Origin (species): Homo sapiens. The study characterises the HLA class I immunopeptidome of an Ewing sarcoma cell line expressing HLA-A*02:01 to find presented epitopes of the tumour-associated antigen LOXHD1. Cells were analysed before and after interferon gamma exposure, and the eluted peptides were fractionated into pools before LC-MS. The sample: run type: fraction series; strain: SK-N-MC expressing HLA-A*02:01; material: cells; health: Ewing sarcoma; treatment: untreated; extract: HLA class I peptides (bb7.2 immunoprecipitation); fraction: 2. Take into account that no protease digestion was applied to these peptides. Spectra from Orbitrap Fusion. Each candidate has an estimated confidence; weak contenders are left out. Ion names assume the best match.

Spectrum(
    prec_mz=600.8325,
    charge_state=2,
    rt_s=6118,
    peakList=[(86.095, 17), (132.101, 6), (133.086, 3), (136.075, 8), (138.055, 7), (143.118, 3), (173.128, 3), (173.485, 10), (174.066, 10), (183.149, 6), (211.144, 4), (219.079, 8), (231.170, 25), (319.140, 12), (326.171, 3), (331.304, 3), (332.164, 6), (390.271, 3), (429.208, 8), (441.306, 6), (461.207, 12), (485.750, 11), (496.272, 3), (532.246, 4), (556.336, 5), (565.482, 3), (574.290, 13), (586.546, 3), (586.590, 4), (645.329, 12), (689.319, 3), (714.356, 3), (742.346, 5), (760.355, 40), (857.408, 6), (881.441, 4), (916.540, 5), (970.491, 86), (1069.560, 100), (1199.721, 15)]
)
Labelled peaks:
m/z 86.095: L/I immonium
m/z 132.101: y1
m/z 183.149: PI-CO internal
m/z 211.144: PI internal
m/z 219.079: b2
m/z 231.170: y2
m/z 326.171: DPI internal
m/z 332.164: b3
m/z 441.306: y4
m/z 461.207: b4
m/z 556.336: y5
m/z 574.290: b5
m/z 645.329: b6
m/z 742.346: b7-H2O
m/z 760.355: b7
m/z 857.408: b8
m/z 970.491: b9
m/z 1069.560: b10
Putative peptide: SMLEIADPIVL
Assignment confidence: firm, 99%
Modified residues: none
Chemical formula: C54H93N11O17S
Calculated mass: 1199.6472 Da
Share of listed intensity explained: 73%
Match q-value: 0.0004
Residues the ladder does not order: S1-M2